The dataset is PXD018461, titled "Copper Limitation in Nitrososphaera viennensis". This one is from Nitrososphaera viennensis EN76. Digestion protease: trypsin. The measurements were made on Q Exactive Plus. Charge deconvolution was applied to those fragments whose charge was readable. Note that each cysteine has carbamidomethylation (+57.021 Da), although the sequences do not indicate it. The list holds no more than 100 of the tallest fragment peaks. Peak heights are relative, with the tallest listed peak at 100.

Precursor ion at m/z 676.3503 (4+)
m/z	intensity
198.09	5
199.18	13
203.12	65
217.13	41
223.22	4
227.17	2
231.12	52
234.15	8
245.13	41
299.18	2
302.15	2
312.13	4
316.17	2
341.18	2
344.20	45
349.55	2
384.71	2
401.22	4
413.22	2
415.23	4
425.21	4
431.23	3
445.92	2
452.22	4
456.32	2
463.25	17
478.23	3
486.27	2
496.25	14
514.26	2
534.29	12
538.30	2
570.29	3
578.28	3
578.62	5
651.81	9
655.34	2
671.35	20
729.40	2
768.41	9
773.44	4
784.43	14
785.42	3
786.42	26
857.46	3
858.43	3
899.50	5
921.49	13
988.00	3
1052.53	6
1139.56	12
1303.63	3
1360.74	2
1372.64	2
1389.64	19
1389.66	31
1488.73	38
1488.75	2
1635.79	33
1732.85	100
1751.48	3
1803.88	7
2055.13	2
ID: MVLIGGGTGLAPFVSYSMHLHATQSK [0.99]
PTMs: none; Formula: C121H192N32O34S2; Precursor mass error: +0.0 ppm; Matched intensity: 85%; From protein: Putative FAD/NAD(P)-binding oxidoreductase (NVIE_007970, A0A060HP89); Position in protein: 122-147; Taxon: Nitrososphaera viennensis
Annotated peaks:
y2 234.15
y4 463.25
y5 534.29
y6 671.35
y7 784.43
y8 921.49
y9 1052.53
y10 1139.56
y10^2+ 570.29
y11^2+ 651.81
y12 1389.66
y13 1488.73
y14 1635.79
y15 1732.85
y15^3+ 578.28
y16 1803.88
b2 231.12
b3 344.20
b8 729.40
b9 786.42
b10 899.50
y12-NH3 1372.64
y15-NH3^2+ 858.43
b9-H2O 768.41
a2 203.12
int. LI-CO 199.18
int. PF-CO 217.13
int. LI 227.17
int. PF 245.13
int. APF 316.17
int. APFV 415.23
int. PFVS 431.23